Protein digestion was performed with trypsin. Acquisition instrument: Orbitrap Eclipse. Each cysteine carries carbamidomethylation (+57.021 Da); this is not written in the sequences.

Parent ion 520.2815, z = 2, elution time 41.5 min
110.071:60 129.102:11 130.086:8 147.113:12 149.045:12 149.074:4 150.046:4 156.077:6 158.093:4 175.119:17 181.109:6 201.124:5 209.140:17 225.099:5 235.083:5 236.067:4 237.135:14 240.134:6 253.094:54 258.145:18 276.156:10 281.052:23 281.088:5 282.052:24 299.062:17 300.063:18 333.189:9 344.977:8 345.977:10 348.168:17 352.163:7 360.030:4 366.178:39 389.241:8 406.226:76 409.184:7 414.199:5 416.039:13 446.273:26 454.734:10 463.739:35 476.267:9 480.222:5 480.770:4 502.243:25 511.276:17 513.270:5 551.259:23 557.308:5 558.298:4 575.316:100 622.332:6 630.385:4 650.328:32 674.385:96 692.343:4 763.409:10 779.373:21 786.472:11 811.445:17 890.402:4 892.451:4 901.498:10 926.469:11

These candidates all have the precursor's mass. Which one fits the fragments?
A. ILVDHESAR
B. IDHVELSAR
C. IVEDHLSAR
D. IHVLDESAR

B fits best. Matched b and y ions: 4 for A, 10 for B, 6 for C and 4 for D.

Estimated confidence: confident
Labelled peaks: 175.119 [y(1)] | 333.189 [y(3)] | 446.273 [y(4)] | 575.316 [y(5)] | 674.385 [y(6)] | 811.445 [y(7)] | 406.226 [y(7)(2+)] | 926.469 [y(8)] | 463.739 [y(8)(2+)] | 366.178 [b(3)] | 158.093 [y(1)-NH3] | 557.308 [y(5)-H2O] | 454.734 [y(8)-H2O(2+)] | 348.168 [b(3)-H2O] | 201.124 [a(2)] | 511.276 [prec-H2O(2+)] | 209.140 [internal HV-CO] | 237.135 [internal HV] | 352.163 [internal DHV] | 110.071 [imm H]
Probably co-isolated: HDGVAAVIEK [z=2] - 147.113 [y(1)] | 253.094 [b(2)] | 276.156 [y(2)] | 389.241 [y(3)] | 409.184 [b(4)] | 480.222 [b(5)] | 551.259 [b(6)] | 630.385 [y(6)] | 650.328 [b(7)] | 763.409 [b(8)] | 786.472 [y(8)] | 892.451 [b(9)] | 901.498 [y(9)]